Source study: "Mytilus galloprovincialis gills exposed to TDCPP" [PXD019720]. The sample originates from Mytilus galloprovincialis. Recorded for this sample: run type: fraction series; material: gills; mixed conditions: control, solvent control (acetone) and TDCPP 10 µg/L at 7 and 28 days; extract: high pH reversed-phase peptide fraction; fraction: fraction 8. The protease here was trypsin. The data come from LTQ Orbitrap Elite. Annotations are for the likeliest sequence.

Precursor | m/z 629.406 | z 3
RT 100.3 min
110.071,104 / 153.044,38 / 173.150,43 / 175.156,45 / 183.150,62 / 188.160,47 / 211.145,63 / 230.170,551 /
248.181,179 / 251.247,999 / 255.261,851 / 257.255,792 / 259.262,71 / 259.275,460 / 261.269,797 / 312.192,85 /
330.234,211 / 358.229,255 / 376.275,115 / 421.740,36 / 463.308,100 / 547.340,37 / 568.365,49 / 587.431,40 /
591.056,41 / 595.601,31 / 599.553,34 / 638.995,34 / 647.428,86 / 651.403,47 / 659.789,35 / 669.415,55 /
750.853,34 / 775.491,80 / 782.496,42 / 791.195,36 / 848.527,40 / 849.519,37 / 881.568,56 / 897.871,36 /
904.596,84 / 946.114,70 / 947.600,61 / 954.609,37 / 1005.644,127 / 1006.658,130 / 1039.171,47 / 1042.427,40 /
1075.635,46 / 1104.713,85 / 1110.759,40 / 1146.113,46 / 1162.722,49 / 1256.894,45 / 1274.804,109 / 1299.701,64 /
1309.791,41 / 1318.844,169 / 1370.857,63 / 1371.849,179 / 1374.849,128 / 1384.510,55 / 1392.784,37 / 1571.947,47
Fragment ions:
mz,ion
376.28,y1+
904.60,y4+
1005.64,y5+
1104.71,y6+
1318.84,y8+
358.23,b1+
568.37,b3+
669.42,b4+
782.50,b5+
881.57,b6+
651.40,b4-H2O+
330.23,a1+
230.17,intact tag
Suggested sequence: (tmt)-QPITLVTGNK(tmt)K(tmt)
Confidence in the match: 0.99
PTMs: a TMT 6/10/11-plex tag on the N-terminus, a TMT 6/10/11-plex tag on K10 and a TMT 6/10/11-plex tag on K11
Share of listed intensity explained: 22%
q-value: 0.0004
Organism: Mytilus galloprovincialis
Observed mass: 1885.196 Da
Order taken from the database: P2-I3, G8-K10